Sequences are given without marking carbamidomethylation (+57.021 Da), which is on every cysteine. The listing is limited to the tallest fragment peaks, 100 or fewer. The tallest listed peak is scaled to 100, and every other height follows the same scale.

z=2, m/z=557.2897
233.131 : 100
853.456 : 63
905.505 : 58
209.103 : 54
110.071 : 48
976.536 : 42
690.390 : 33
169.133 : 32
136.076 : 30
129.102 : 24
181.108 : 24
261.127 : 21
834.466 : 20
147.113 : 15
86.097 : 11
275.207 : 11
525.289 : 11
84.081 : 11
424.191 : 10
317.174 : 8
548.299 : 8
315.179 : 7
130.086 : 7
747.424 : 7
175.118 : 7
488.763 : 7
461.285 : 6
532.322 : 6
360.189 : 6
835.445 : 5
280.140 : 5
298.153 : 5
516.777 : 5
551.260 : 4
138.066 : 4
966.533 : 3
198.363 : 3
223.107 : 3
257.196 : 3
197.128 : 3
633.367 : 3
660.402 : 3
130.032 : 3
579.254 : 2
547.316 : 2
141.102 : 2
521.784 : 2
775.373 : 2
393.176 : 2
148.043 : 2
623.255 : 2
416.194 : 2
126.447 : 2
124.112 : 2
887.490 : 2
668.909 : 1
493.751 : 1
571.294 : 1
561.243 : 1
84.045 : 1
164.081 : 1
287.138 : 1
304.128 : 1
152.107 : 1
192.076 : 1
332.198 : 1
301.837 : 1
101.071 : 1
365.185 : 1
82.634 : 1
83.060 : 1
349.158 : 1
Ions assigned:
147.113  y1 +K
275.207  y2 +K
461.285  y3 +W
532.322  y4 +A
633.367  y5 +T
690.390  y6 +G
853.456  y7 +Y
966.533  y8 +I
261.127  b2 +M[Oxidation]I
424.191  b3 +Y
129.102  y1-H2O
130.086  y1-NH3
257.196  y2-H2O
835.445  y7-H2O
197.128  b2-CH4SO
360.189  b3-CH4SO
775.373  b7-CH4SO
233.131  a2
525.289  prec-CH4SO(2+)
315.179  int(WK)
393.176  int(YGTA)
416.194  int(GTAW)
84.081  imm. K-NH3
86.097  imm. L/I
136.076  imm. Y
Match: M[Oxidation]IYGTAWKK
Confidence: 0.99
Mods: oxidation on M1; Molecular formula: C52H80N12O13S; Monoisotopic mass: 1112.5689 Da; Mass error: -3.6 ppm; Intensity explained: 51%; Bonds covered: 8 of 8; Source protein: NADP-dependent oxidoreductase domain-containing protein (SMACR_02410, A0A8S8ZJG0); Protein positions: 291-299; Stretches of unproven order: none

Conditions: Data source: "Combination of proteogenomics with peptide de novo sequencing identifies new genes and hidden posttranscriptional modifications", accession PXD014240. Derived from Sordaria macrospora. Protease used: trypsin.